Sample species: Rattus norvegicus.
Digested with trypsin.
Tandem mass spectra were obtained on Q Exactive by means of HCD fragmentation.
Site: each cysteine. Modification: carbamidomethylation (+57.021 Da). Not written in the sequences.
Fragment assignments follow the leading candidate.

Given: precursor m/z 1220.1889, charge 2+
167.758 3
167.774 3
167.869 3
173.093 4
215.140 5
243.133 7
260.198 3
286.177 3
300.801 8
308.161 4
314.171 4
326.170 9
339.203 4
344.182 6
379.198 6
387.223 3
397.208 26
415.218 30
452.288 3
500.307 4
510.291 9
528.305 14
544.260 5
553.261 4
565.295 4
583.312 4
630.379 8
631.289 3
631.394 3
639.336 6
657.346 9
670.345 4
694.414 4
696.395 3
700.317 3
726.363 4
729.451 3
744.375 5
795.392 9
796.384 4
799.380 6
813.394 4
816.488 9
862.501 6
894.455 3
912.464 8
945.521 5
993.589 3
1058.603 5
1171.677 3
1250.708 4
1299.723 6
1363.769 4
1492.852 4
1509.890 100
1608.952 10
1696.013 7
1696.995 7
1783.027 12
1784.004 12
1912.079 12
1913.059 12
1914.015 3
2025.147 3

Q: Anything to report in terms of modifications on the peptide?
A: No.

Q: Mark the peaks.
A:
| m/z | ion |
|---|---|
| 260.198 | y2 |
| 630.379 | y5 |
| 729.451 | y6 |
| 816.488 | y7 |
| 945.521 | y8 |
| 1058.603 | y9 |
| 1171.677 | y10 |
| 1509.890 | y13 |
| 1608.952 | y14 |
| 1696.013 | y15 |
| 1783.027 | y16 |
| 1912.079 | y17 |
| 2025.147 | y18 |
| 243.133 | b2 |
| 344.182 | b3 |
| 415.218 | b4 |
| 528.305 | b5 |
| 657.346 | b6 |
| 744.375 | b7 |
| 1492.852 | y13-NH3 |
| 326.170 | b3-H2O |
| 397.208 | b4-H2O |
| 510.291 | b5-H2O |
| 639.336 | b6-H2O |
| 726.363 | b7-H2O |
| 813.394 | b8-H2O |
| 912.464 | b9-H2O |
| 1363.769 | b13-H2O |
| 215.140 | a2 |
| 387.223 | a4 |
| 500.307 | a5 |
| 173.093 | int(TA) |
| 286.177 | int(ITA) |
| 314.171 | int(AIE) |
| 339.203 | int(PIQ) |
| 452.288 | int(PIQL) |
| 694.414 | int(PIQLLE) |

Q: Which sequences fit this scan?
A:
  EITAIESSVPIQLLESVLQELK (99%)

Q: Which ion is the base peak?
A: Ion: y13. m/z: 1509.890. Corresponds to the last 13 residues (PIQLLESVLQELK), charge 1+.